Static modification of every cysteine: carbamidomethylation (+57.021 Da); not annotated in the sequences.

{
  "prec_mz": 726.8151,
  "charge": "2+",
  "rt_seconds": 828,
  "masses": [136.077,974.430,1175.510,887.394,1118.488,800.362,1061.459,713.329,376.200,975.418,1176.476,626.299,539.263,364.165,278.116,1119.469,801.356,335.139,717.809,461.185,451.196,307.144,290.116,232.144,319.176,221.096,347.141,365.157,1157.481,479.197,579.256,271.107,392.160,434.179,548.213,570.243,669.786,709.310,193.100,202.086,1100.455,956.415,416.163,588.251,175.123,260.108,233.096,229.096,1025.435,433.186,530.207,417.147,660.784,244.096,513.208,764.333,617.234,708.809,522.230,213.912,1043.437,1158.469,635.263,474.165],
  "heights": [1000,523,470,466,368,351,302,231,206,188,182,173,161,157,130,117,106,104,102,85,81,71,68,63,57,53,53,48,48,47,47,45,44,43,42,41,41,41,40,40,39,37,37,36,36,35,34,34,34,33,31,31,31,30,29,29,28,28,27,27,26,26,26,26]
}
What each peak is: y1 +R = 175.123, y2 +G = 232.144, y3 +S = 319.176, y4 +G = 376.200, y5 +Y = 539.263, y6 +S = 626.299, y7 +S = 713.329, y8 +S = 800.362, y9 +S = 887.394, y10 +S = 974.430, y11 +S = 1061.459, y12 +G = 1118.488, y13 +G = 1175.510, y13++ = 588.251, y14++ +Y = 669.786, b3 +GGY = 278.116, b4 +G = 335.139, b5 +G = 392.160, b6 +S = 479.197, y5-NH3 = 522.230, y10-H2O = 956.415, y11-H2O = 1043.437, y12-H2O = 1100.455, y13-H2O = 1157.481, y13-NH3 = 1158.469, y13-H2O++ = 579.256, y14-H2O++ = 660.784, b3-H2O = 260.108, b6-H2O = 461.185, b7-H2O = 548.213, a4 = 307.144, a5 = 364.165, a6 = 451.196, parent-H2O++ = 717.809, int. GY-CO = 193.100, int. GGS = 202.086, int. GY = 221.096, imm. Y = 136.077
Top candidate: GGYGGSSSSSSYGSGR
Confidence: 99%
Mods: none | Error: +16.7 ppm | Matched intensity: 81% | Cleavages seen: 14 of 15 | Termini: one end was not made by the enzyme | Residues whose order the peaks leave open: none

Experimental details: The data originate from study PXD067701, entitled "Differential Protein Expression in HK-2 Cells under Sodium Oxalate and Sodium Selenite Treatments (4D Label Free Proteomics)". Taxon: Homo sapiens. Conditions of this sample: strain: HK-2; material: cells. Protein digestion was performed with trypsin. Acquired on Q Exactive with HCD.